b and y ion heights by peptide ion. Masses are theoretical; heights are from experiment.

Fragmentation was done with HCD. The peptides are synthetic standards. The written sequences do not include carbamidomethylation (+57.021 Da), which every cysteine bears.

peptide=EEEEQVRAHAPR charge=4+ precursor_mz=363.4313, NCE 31
	x=136.589 y=5 [y2(2+)]
	x=172.108 y=7 [y3(2+)]
	x=175.119 y=58 [y1]
	x=240.638 y=16 [y4(2+)]
	x=259.092 y=5 [b2]
	x=269.496 y=6 [y7(3+)]
	x=272.172 y=97 [y2]
	x=312.182 y=7 [y8(3+)]
	x=343.209 y=98 [y3]
	x=354.207 y=85 [y6(2+)]
	x=403.741 y=100 [y7(2+)]
	x=441.225 y=2 [y11(3+)]
	x=467.770 y=95 [y8(2+)]
	x=480.268 y=27 [y4]
	x=532.291 y=51 [y9(2+)]
	x=551.305 y=20 [y5]
	x=596.813 y=5 [y10(2+)]

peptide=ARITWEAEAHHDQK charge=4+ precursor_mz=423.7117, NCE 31
	x=147.113 y=35 [y1]
	x=221.642 y=6 [b4(2+)]
	x=228.146 y=36 [b2]
	x=264.132 y=2 [y4(2+)]
	x=275.171 y=40 [y2]
	x=312.483 y=2 [y8(3+)]
	x=314.682 y=7 [b5(2+)]
	x=332.662 y=12 [y5(2+)]
	x=341.230 y=22 [b3]
	x=368.180 y=21 [y6(2+)]
	x=379.203 y=3 [b6(2+)]
	x=390.198 y=11 [y3]
	x=414.722 y=4 [b7(2+)]
	x=432.702 y=15 [y7(2+)]
	x=442.277 y=100 [b4]
	x=468.220 y=64 [y8(2+)]
	x=527.257 y=35 [y4]
	x=532.741 y=26 [y9(2+)]
	x=625.781 y=5 [y10(2+)]
	x=628.357 y=56 [b5]
	x=664.316 y=16 [y5]
	x=735.353 y=16 [y6]
	x=757.399 y=9 [b6]
	x=828.436 y=2 [b7]
	x=864.396 y=6 [y7]
	x=935.433 y=4 [y8]
	x=1064.476 y=2 [y9]

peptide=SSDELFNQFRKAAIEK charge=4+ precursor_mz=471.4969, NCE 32
	x=147.113 y=24 [y1]
	x=175.071 y=30 [b2]
	x=276.155 y=16 [y2]
	x=290.098 y=6 [b3]
	x=389.239 y=7 [y3]
	x=402.231 y=3 [y10(3+)]
	x=408.259 y=2 [y7(2+)]
	x=419.141 y=7 [b4]
	x=451.254 y=9 [y11(3+)]
	x=460.277 y=7 [y4]
	x=481.793 y=14 [y8(2+)]
	x=488.949 y=7 [y12(3+)]
	x=531.314 y=5 [y5]
	x=532.225 y=2 [b5]
	x=545.822 y=15 [y9(2+)]
	x=570.305 y=1 [y14(3+)]
	x=599.316 y=1 [y15(3+)]
	x=602.844 y=58 [y10(2+)]
	x=676.378 y=100 [y11(2+)]
	x=732.920 y=58 [y12(2+)]
	x=797.441 y=14 [y13(2+)]
	x=815.510 y=3 [y7]
	x=854.954 y=4 [y14(2+)]
	x=962.578 y=1 [y8]
	x=1204.680 y=2 [y10]

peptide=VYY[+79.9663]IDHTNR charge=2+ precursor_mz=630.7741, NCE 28
	x=175.119 y=38 [y1]
	x=263.139 y=18 [b2]
	x=289.162 y=5 [y2]
	x=390.210 y=14 [y3]
	x=499.708 y=28 [y7(2+)]
	x=506.169 y=41 [b3]
	x=527.268 y=34 [y4]
	x=581.240 y=100 [y8(2+)]
	x=642.295 y=33 [y5]
	x=734.280 y=7 [b5]
	x=755.379 y=30 [y6]
	x=998.409 y=63 [y7]
	x=1161.472 y=8 [y8]

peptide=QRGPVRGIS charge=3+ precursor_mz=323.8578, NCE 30
	x=106.050 y=80 [y1]
	x=285.167 y=5 [b2]
	x=342.188 y=17 [b3]
	x=347.709 y=38 [b6(2+)]
	x=376.220 y=100 [b7(2+)]
	x=421.254 y=8 [y8(2+)]
	x=432.257 y=21 [y4]
	x=432.762 y=9 [b8(2+)]
	x=531.325 y=12 [y5]
	x=538.310 y=8 [b5]
	x=685.399 y=7 [y7]

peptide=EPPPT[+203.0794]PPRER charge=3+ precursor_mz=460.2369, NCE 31
	x=175.119 y=33 [y1]
	x=227.103 y=7 [b2]
	x=304.162 y=1 [y2]
	x=327.688 y=24 [y5(2+)]
	x=479.751 y=3 [y6(2+)]
	x=528.278 y=35 [y7(2+)]
	x=576.804 y=100 [y8(2+)]
	x=654.368 y=19 [y5]

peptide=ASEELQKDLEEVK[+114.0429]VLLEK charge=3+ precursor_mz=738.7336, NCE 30
	x=147.113 y=36 [y1]
	x=159.076 y=29 [b2]
	x=276.155 y=38 [y2]
	x=288.119 y=10 [b3]
	x=389.239 y=50 [y3]
	x=417.162 y=31 [b4]
	x=422.269 y=17 [y6(2+)]
	x=451.217 y=12 [b8(2+)]
	x=471.803 y=34 [y7(2+)]
	x=502.324 y=45 [y4]
	x=507.759 y=4 [b9(2+)]
	x=530.246 y=18 [b5]
	x=536.324 y=7 [y8(2+)]
	x=572.280 y=14 [b10(2+)]
	x=600.845 y=7 [y9(2+)]
	x=601.392 y=66 [y5]
	x=636.801 y=17 [b11(2+)]
	x=657.387 y=11 [y10(2+)]
	x=658.304 y=12 [b6]
	x=714.901 y=3 [y11(2+)]
	x=778.948 y=32 [y12(2+)]
	x=786.399 y=5 [b7]
	x=807.404 y=10 [b13(2+)]
	x=842.978 y=35 [y13(2+)]
	x=843.530 y=100 [y6]
	x=856.939 y=3 [b14(2+)]
	x=899.520 y=44 [y14(2+)]
	x=901.426 y=42 [b8]
	x=913.481 y=10 [b15(2+)]
	x=942.598 y=41 [y7]
	x=964.041 y=44 [y15(2+)]
	x=1014.510 y=28 [b9]
	x=1028.562 y=45 [y16(2+)]
	x=1071.641 y=38 [y8]
	x=1072.078 y=15 [y17(2+)]
	x=1143.553 y=25 [b10]
	x=1200.683 y=16 [y9]
	x=1272.595 y=22 [b11]
	x=1313.767 y=3 [y10]
	x=1371.664 y=17 [b12]
	x=1428.794 y=6 [y11]

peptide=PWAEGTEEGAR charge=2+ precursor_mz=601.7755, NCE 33
	x=175.119 y=9 [y1]
	x=284.139 y=49 [b2]
	x=303.178 y=10 [y3]
	x=355.176 y=15 [b3]
	x=432.220 y=7 [y4]
	x=484.219 y=4 [b4]
	x=553.249 y=1 [y10(2+)]
	x=561.263 y=4 [y5]
	x=662.310 y=6 [y6]
	x=719.332 y=35 [y7]
	x=848.374 y=34 [y8]
	x=919.412 y=100 [y9]
	x=1105.491 y=29 [y10]